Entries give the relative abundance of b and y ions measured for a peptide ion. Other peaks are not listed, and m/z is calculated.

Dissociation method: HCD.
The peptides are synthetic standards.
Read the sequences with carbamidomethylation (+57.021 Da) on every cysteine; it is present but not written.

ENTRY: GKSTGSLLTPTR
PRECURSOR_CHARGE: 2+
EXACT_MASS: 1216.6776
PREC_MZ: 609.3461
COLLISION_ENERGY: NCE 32
175.119;7.0 y1 | 186.124;48.0 b2 | 273.156;11.0 b3 | 373.219;21.0 y3
374.203;6.0 b4 | 431.225;2.0 b5 | 474.267;22.0 y4 | 518.257;2.0 b6
580.835;7.0 y11++ | 587.351;26.0 y5 | 631.341;2.0 b7 | 700.435;15.0 y6
744.425;2.0 b8 | 787.467;16.0 y7 | 844.489;43.0 y8 | 945.536;42.0 y9
1032.568;100.0 y10
$$$$

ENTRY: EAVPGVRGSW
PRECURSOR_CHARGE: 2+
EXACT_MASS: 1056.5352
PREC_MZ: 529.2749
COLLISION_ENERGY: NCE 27
201.087;35.0 b2 | 205.097;1.0 y1 | 300.155;10.0 b3 | 379.701;100.0 y7++
429.235;7.0 y8++ | 505.252;2.0 y4 | 661.342;5.0 y6 | 758.394;73.0 y7
857.463;2.0 y8
$$$$

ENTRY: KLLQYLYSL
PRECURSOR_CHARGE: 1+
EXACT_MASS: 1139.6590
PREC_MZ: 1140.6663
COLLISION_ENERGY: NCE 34
219.134;6.2 y2 | 242.186;17.7 b2 | 355.270;36.5 b3 | 382.197;12.5 y3
483.329;35.4 b4 | 495.281;3.1 y4 | 646.392;84.4 b5 | 658.345;4.2 y5
759.476;100.0 b6 | 786.403;5.2 y6 | 899.487;3.1 y7 | 922.540;69.8 b7
1009.572;24.0 b8
$$$$

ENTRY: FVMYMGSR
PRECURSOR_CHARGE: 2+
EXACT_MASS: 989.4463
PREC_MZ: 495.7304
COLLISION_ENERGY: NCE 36
175.119;16.0 y1 | 247.144;24.0 b2 | 262.151;1.0 y2 | 319.172;13.0 y3
378.185;1.0 b3 | 450.213;27.0 y4 | 613.276;45.0 y5 | 744.317;100.0 y6
843.385;13.0 y7
$$$$